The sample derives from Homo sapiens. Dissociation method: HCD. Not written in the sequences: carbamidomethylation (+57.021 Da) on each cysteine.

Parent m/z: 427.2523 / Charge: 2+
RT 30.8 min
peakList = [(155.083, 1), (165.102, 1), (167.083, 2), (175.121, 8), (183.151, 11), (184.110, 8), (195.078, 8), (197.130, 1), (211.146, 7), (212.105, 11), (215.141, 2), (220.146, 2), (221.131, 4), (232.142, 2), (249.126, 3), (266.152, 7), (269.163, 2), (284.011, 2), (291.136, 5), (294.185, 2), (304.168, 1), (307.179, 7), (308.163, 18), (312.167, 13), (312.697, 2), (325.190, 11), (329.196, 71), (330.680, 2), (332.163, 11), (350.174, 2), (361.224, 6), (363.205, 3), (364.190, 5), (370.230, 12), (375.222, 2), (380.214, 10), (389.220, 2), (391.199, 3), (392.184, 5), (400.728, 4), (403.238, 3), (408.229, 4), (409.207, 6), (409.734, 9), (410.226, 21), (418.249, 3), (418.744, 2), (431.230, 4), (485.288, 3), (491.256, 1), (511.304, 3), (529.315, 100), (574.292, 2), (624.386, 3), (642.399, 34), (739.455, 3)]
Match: NPLTVPGR
Certainty: 99%
Mods: none
Molecular formula: C37H64N12O11
Calculated monoisotopic mass: 852.4818 Da
Intensity explained: 73%
Bond coverage: 6 of 7
From protein: Rab11 family-interacting protein 1 (RAB11FIP1, Q6WKZ4)
Peak assignments: 155.083 = int. PG, 175.121 = y1, 183.151 = int. PL-CO, 184.110 = a2, 195.078 = b2-NH3, 197.130 = int. VP, 211.146 = int. PL, 212.105 = b2, 215.141 = int. LT, 232.142 = y2, 307.179 = b3-H2O, 308.163 = b3-NH3, 312.167 = y3-NH3, 312.697 = y6-H2O²⁺, 325.190 = b3, 329.196 = y3, 361.224 = y7-H2O²⁺, 370.230 = y7²⁺, 408.229 = b4-H2O, 418.249 = precursor-H2O²⁺, 511.304 = y5-H2O, 529.315 = y5, 624.386 = y6-H2O, 642.399 = y6, 739.455 = y7